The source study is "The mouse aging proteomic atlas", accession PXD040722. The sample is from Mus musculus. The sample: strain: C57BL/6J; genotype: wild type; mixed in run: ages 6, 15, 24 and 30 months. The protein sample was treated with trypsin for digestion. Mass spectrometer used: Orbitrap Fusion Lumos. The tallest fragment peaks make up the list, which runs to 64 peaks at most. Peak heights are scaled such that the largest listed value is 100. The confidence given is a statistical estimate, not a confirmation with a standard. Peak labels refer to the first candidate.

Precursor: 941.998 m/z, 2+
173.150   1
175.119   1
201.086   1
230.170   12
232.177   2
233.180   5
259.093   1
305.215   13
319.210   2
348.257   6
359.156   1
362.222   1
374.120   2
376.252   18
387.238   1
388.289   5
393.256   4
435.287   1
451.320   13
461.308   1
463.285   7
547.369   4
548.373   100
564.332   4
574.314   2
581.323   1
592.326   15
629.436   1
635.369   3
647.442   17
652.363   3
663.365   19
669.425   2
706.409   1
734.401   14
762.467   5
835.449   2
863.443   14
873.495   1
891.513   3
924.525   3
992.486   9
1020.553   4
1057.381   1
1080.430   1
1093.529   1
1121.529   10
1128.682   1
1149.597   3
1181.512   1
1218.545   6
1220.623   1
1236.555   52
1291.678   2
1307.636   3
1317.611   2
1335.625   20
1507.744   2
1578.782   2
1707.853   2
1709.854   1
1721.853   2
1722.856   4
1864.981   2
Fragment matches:
451.320: y1 +K[+304.2071]
548.373: y2 +P
647.442: y3 +V
762.467: y4 +D
891.513: y5 +E
1020.553: y6 +E
1149.597: y7 +E
1220.623: y8 +A
1291.678: y9 +A
1507.744: y11 +SE
376.252: b1 +[+304.2071]-A
463.285: b2 +S
592.326: b3 +E
663.365: b4 +A
734.401: b5 +A
863.443: b6 +E
992.486: b7 +E
1121.529: b8 +E
1236.555: b9 +D
1335.625: b10 +V
873.495: y5-H2O
574.314: b3-H2O
1218.545: b9-H2O
1317.611: b10-H2O
348.257: a1
435.287: a2
564.332: a3
635.369: a4
706.409: a5
835.449: a6
1093.529: a8
1307.636: a10
201.086: internal EA
259.093: internal EE
359.156: internal SEAA
374.120: internal EED
305.215: cleaved tag
Leading candidate: [+304.2071]-ASEAAEEEDVPK[+304.2071]
Probability: 0.99
Modified residues: a TMTpro tag on the N-terminus and a TMTpro tag on K12
Calculated monoisotopic mass: 1881.9817 Da
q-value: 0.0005
Protein match: Large ribosomal subunit protein bL12m (Mrpl12, Q9DB15)
Protein positions: 115-126
Species: Mus musculus
Specificity: one end was not made by the enzyme
Order not fixed by the main ion series: none